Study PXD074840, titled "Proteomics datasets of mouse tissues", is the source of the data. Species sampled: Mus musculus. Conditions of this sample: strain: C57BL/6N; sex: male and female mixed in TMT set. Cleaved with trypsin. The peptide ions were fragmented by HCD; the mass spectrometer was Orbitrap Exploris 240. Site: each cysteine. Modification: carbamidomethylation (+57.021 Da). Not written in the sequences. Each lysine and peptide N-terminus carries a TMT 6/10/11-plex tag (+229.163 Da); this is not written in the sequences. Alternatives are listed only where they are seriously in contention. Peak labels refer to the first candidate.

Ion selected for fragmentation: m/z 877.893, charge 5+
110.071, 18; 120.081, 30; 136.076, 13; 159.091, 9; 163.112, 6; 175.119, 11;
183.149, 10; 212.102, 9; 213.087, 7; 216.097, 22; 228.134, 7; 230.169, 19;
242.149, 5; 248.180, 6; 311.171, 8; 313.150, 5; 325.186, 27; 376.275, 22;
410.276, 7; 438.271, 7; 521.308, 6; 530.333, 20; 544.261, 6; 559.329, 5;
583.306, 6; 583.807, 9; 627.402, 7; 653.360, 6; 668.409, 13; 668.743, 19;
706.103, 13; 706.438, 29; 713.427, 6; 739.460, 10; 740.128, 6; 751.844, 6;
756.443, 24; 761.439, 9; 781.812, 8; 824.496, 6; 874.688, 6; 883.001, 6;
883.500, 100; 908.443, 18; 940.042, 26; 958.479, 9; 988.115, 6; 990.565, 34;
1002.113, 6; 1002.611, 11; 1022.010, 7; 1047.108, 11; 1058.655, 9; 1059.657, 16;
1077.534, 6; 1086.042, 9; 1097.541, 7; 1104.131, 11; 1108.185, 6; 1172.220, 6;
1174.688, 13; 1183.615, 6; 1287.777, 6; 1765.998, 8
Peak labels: y1 +R = 175.119; y4 +LRD = 559.329; y9^2 = 544.261; y13^2 = 751.844; y16^2 +LSL = 908.443; y18^2 +QV = 1022.010; y19^2 +Q = 1086.042; b11^2 = 1002.113; b11^3 = 668.409; b12^2 +L = 1058.655; b12^3 = 706.103; b13^2 +V = 1108.185; b14^2 +Q = 1172.220; b14^3 = 781.812; b15^3 +Q = 824.496; y19-NH3^2 = 1077.534; y21-NH3^2 = 1183.615; imm(F) = 120.081; whole tag = 230.169; b11^3 iso1 = 668.743; b12^3 iso1 = 706.438; b11^2 iso1 = 1002.611
Proposed sequence: LFLKKPTETQELVQQVLSLATQDSDNPDLRDR
How sure: 0.90
Mods: only the fixed ones
Theoretical neutral mass: 4384.4211 Da
Cleavages seen: 10 of 31
Order taken from the database: L1-E11, L17-L19, A20-D23, S24-D28, L29-D31